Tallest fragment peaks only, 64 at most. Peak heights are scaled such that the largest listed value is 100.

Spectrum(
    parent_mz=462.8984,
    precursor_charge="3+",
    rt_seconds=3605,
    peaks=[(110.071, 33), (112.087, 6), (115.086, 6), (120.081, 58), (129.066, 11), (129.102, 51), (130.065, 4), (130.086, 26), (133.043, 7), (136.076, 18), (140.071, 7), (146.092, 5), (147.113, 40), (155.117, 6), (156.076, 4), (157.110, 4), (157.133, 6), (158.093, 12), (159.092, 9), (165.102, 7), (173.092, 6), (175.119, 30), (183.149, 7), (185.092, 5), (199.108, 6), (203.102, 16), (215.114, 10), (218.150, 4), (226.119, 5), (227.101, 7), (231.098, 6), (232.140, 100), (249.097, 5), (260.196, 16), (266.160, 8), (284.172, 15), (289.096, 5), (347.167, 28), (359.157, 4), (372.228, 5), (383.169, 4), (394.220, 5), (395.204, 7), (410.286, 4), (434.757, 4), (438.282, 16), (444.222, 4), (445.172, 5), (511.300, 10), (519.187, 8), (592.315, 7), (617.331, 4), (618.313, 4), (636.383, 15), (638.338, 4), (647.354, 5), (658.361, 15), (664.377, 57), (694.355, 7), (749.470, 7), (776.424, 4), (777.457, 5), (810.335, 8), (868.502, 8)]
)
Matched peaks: y1 at 147.113 | y2 at 284.172 | y4 at 511.300 | y5 at 658.361 | y7 at 868.502 | y7^2+ at 434.757 | b2 at 231.098 | b3 at 359.157 | b4 at 519.187 | y1-H2O at 129.102 | y1-NH3 at 130.086 | y2-H2O at 266.160 | y3-H2O at 394.220 | y3-NH3 at 395.204 | a2 at 203.102 | imm H at 110.071 | imm F at 120.081 | imm C(cam) at 133.043
Assignment: TEQC(cam)PLFVQHK
Probability: 99%
Not ruled out: none
Precursor error: -2.0 ppm
Cleavages seen: 7 of 10
Source protein: RING finger protein unkempt homolog (Unk, Q8BL48)
Order not fixed by the main ion series: T1-E2, P5-L6, V8-Q9

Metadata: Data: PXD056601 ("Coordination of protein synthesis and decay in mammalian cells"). The sample was obtained from Mus musculus. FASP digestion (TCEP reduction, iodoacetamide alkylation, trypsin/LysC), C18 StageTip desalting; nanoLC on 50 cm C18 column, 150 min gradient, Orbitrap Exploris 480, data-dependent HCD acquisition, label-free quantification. Digested with trypsin. Spectra were acquired by HCD fragmentation; the instrument was Orbitrap Exploris 480.